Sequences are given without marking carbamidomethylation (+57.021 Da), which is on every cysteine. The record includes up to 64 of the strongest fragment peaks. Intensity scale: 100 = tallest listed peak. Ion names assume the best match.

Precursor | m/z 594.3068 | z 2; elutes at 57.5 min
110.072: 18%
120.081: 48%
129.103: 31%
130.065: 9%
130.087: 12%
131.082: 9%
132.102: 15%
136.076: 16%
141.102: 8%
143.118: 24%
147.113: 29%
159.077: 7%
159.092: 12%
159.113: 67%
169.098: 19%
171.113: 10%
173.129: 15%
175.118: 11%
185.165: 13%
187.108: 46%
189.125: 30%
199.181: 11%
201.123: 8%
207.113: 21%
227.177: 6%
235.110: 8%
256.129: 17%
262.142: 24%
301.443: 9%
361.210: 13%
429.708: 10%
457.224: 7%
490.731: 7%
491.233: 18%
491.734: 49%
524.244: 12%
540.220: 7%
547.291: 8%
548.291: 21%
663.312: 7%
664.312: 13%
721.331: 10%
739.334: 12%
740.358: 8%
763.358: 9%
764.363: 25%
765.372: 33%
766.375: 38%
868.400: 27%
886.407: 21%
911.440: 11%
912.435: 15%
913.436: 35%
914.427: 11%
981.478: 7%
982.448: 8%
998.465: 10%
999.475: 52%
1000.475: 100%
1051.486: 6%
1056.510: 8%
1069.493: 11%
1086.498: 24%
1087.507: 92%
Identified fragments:
132.102: y1+
189.125: y2+
159.077: b2+
524.244: b5+
739.334: b8+
886.407: b9+
999.475: b10+
1056.510: b11+
171.113: y2-H2O+
721.331: b8-H2O+
868.400: b9-H2O+
981.478: b10-H2O+
491.233: b10-H2O++
131.082: a2+
110.072: H immonium
120.081: F immonium
Potential peptides:
  SAVEHAGSFIGI - high, 99%
Modifications: none; Molecular formula: C53H82N14O17; Cleavages seen: 6 of 11; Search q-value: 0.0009; Organism: Danio rerio

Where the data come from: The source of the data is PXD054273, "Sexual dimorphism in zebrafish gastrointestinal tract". This sample is of Danio rerio origin. Experimental condition: material: gastrointestinal tract. Digestion: trypsin. Run on Q Exactive HF, fragmented with HCD.